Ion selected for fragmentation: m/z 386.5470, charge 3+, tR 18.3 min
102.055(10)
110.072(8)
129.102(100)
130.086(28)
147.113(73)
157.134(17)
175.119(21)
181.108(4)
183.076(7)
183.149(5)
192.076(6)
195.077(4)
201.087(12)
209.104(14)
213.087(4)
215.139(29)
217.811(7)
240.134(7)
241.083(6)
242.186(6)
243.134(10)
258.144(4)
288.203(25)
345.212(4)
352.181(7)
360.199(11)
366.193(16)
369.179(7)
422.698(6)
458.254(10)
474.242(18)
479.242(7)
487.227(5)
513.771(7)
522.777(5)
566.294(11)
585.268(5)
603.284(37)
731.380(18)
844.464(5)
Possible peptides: {"LEALKENGGAR": "99%"}
Elemental formula: C48H84N16O17; Theoretical neutral mass: 1156.6200 Da; Mass error: -0.7 ppm; Share of listed intensity explained: 34%; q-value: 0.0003; Protein: Apolipoprotein A-I (APOA1, P02647); Protein's organism: Homo sapiens
Fragment matches:
102.055(10) (Imm-E)
110.072(8) (?)
129.102(100) (?)
130.086(28) (?)
147.113(73) (?)
157.134(17) (?)
175.119(21) (y(1))
181.108(4) (?)
183.076(7) (?)
183.149(5) (?)
192.076(6) (?)
195.077(4) (?)
201.087(12) (?)
209.104(14) (?)
213.087(4) (?)
215.139(29) (a(2))
217.811(7) (?)
240.134(7) (?)
241.083(6) (?)
242.186(6) (?)
243.134(10) (b(2))
258.144(4) (?)
288.203(25) (?)
345.212(4) (?)
352.181(7) (?)
360.199(11) (y(4))
366.193(16) (y(7)++)
369.179(7) (?)
422.698(6) (?)
458.254(10) (y(9)++)
474.242(18) (y(5))
479.242(7) (?)
487.227(5) (?)
513.771(7) (y(10)-H2O++)
522.777(5) (y(10)++)
566.294(11) (?)
585.268(5) (y(6)-H2O)
603.284(37) (y(6))
731.380(18) (y(7))
844.464(5) (y(8))

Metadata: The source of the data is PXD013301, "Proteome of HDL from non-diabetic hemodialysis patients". This one is from Homo sapiens. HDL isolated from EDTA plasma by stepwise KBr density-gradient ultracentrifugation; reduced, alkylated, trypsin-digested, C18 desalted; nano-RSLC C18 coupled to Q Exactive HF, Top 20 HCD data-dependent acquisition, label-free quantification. Sample conditions: material: HDL from plasma; clinical group: hemodialysis, non-diabetic. Proteolysis: trypsin.